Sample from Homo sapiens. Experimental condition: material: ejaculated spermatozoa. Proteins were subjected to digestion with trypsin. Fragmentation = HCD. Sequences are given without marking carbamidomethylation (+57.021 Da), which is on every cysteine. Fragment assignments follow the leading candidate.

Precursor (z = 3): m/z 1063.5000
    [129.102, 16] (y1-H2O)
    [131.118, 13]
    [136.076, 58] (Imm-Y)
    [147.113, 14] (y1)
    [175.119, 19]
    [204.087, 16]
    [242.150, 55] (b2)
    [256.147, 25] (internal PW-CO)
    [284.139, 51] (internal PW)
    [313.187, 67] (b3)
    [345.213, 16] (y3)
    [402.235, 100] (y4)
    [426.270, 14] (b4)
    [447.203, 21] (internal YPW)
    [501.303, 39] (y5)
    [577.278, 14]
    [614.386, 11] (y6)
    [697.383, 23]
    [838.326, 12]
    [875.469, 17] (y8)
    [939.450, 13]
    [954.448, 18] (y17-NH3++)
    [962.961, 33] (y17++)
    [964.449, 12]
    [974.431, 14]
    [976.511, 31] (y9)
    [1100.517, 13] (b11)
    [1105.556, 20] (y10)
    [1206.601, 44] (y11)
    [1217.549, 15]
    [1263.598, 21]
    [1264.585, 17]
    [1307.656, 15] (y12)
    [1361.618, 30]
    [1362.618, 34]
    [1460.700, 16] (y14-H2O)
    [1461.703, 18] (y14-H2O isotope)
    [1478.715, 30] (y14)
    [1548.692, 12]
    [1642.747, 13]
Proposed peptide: IQAISDSDGVNYPWYGNTTETCTIVGPTK isolated at M+1
Match probability: 90%
PTMs: only the fixed ones
Theoretical neutral mass: 3186.4816 Da
Share of listed intensity explained: 73%
Bonds covered: 16 of 28
Organism: Homo sapiens
Measured neutral mass: 3187.478 Da (M+1 peak)
Order taken from the database: I1-Q2, S5-N11, P13-Y15, G16-N17, C22-T23, P27-T28